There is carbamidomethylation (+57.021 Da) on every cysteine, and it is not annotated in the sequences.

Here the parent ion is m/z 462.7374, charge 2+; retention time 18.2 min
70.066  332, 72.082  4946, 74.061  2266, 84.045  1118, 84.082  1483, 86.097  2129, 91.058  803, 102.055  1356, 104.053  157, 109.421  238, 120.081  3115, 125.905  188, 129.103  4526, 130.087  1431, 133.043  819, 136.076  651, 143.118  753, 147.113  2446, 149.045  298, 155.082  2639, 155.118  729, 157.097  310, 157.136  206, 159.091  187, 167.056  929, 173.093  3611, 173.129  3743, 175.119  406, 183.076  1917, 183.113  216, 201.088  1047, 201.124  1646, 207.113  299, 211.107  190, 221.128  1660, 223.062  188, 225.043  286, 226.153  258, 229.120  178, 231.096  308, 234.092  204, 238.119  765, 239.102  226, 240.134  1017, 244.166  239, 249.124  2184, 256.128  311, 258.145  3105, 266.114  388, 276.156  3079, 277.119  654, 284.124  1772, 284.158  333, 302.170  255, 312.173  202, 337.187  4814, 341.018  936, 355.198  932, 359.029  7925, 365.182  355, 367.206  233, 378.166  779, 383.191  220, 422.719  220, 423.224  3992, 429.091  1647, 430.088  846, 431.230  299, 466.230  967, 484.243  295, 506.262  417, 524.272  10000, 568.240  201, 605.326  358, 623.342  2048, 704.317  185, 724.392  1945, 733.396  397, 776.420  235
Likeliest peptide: EATVTFEK
ID confidence: 99%
Precursor error: +0.3 ppm
Matched intensity: 65%
Species: Verticillium dahliae
Observed mass: 923.460 Da
Order taken from the database: E1-A2
Peak identities: y4 at 524.272, V immonium at 72.082, y1-H2O at 129.103, y3 at 423.224, int(TV-CO) at 173.129, a2 at 173.093, F immonium at 120.081, y2-H2O at 258.145, y2 at 276.156, y1 at 147.113, T immonium at 74.061, int(TF) at 249.124, y5 at 623.342, y6 at 724.392, b2-H2O at 183.076, b3-H2O at 284.124, int(TF-CO) at 221.128, int(TV) at 201.124, K-NH3 immonium at 84.082, y1-NH3 at 130.087, a1 at 102.055, E-H2O immonium at 84.045, b2 at 201.088, int(TFE) at 378.166, int(FE) at 277.119, y4-H2O at 506.262, y5-H2O at 605.326, b5-H2O at 484.243, int(TVT) at 302.170, b4-H2O at 383.191, int(TV-H2O) at 183.113, y5++ at 312.173

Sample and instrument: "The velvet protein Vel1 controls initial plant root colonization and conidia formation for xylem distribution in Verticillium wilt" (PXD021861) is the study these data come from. Origin (species): Verticillium dahliae JR2. Experimental condition: strain: JR2; material: vegetative mycelium; medium: potato dextrose medium; time: 72 h growth; extract: GFP-Trap affinity pull-down eluate. Protease for the digest: trypsin. Acquisition details: instrument Q Exactive HF, fragmentation HCD.